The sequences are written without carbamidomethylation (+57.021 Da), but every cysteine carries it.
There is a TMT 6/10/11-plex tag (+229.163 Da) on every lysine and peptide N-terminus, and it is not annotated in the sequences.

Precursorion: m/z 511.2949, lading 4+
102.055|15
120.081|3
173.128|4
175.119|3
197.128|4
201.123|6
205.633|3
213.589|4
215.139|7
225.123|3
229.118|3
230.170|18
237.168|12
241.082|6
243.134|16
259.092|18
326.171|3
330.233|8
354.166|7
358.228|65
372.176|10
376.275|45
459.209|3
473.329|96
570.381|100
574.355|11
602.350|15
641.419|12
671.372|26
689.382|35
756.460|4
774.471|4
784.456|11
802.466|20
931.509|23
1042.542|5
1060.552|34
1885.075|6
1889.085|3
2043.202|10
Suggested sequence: QPFSIEEIEVAPPK
Estimated confidence: almost certain, 99%
Also possible: none
Modified residues: only the fixed ones | Calculated monoisotopic mass: 2041.1501 Da | Mass error: +0.2 ppm | Intensity explained: 94% | Bond coverage: 10 of 13 | Taxon: Homo sapiens | Order not shown by the fragments: P2-F3, I8-V10
Ion assignments:
- 570.381: y3
- 473.329: y2
- 358.228: b1
- 376.275: y1
- 689.382: b4
- 1060.552: b7
- 671.372: b4-H2O
- 931.509: b6
- 802.466: b5
- 259.092: int. EE
- 230.170: cleaved tag
- 243.134: int. IE
- 102.055: immonium E
- 602.350: b3
- 237.168: y2 2+
- 641.419: y4
- 784.456: b5-H2O
- 574.355: a3
- 372.176: int. IEE
- 330.233: a1
- 354.166: int. IEE-H2O
- 215.139: int. IE-CO
- 201.123: int. SI
- 241.082: int. EE-H2O
- 1042.542: b7-H2O
- 173.128: int. SI-CO
- 774.471: a5
- 120.081: immonium F
- 225.123: int. IE-H2O
- 459.209: int. SIEE
- 229.118: int. EV

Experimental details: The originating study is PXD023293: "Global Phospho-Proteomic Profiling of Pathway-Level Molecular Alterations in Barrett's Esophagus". Sample source (organism): Homo sapiens. Conditions of this sample: material: esophageal biopsy; multiplexed: Barrett's esophagus, paired adjacent normal and non-Barrett's control biopsies. Protease: trypsin. Acquired on Q Exactive HF-X. The software merged each recognised isotope cluster into one peak at charge 1.